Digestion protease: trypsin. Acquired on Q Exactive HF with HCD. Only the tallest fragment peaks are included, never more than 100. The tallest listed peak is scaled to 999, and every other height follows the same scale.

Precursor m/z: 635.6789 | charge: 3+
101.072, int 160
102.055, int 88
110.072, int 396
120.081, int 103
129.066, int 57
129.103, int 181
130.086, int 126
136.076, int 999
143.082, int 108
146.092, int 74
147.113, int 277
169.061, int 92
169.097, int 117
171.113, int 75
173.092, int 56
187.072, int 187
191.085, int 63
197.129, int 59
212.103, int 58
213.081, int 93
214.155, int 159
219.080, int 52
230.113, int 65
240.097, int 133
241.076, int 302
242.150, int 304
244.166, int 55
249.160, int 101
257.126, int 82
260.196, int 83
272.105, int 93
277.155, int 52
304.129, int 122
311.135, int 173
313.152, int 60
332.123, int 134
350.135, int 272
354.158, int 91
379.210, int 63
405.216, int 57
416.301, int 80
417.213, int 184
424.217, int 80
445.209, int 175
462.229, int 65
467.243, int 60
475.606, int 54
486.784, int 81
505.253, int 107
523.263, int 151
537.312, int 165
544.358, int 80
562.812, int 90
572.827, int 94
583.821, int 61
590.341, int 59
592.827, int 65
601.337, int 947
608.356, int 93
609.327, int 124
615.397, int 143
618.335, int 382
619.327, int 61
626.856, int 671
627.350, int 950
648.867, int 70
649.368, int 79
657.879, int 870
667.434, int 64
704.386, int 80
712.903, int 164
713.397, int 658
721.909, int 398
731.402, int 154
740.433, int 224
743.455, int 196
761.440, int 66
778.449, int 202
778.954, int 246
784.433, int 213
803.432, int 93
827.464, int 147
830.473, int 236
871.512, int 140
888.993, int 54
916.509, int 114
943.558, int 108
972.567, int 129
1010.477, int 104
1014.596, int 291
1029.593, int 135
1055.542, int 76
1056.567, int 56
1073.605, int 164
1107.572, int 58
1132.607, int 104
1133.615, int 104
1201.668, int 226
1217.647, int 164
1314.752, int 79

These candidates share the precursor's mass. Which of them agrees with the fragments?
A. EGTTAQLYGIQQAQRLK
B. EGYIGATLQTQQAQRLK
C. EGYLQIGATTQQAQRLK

C fits best.

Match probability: 99%
Labelled peaks: imm(Q) 101.072, a1 102.055, int(GA) 129.066, y1-H2O 129.103, y1-NH3 130.086, imm(Y) 136.076, y1 147.113, b2-H2O 169.061, int(IG) 171.113, int(AT) 173.092, b2 187.072, int(TQ-H2O) 212.103, int(LQ-CO) 214.155, int(TQ) 230.113, int(LQ) 242.150, int(YL-CO) 249.160, int(QQ) 257.126, y2 260.196, int(YL) 277.155, b3-H2O 332.123, b3 350.135, int(YLQ) 405.216, y3 416.301, b4-H2O 445.209, y8++ 486.784, y9++ 537.312, y4 544.358, y10++ 572.827, y11-NH3++ 592.827, y11++ 601.337, y5 615.397, y12-NH3++ 649.368, y12++ 657.879, y13-H2O++ 712.903, y13-NH3++ 713.397, y13++ 721.909, y6 743.455, y14++ 778.449, y14++ 13C 778.954, y7 871.512, y8 972.567, y9 1073.605, y11 1201.668, y12 1314.752